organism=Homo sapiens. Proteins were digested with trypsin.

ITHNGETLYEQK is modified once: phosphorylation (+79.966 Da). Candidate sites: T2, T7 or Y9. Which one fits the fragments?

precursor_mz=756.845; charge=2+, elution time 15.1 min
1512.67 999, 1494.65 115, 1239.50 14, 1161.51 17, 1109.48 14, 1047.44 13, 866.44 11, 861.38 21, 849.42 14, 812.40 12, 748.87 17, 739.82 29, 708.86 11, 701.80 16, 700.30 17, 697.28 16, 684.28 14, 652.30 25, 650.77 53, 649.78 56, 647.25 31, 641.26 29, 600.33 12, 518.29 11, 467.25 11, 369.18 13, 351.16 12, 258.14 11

Take y4 at 647.25 and b8 at 866.44: this evidence fits Y9 and not T7. When tested against y4 at 647.25, y10^2+ at 649.78 and b6 at 652.30, the placement at Y9 holds and the placement at T2 does not. It sits on Y9: ITHNGETLY[+79.9663]EQK.

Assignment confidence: 99%
Annotation:
258.14: y2-NH3
641.26: y10-NH3^2+
647.25: y4
649.78: y10^2+
652.30: b6
700.30: y11^2+
849.42: b8-NH3
861.38: y6
866.44: b8
1047.44: y8
1109.48: b9
1161.51: y9
1512.67: precursor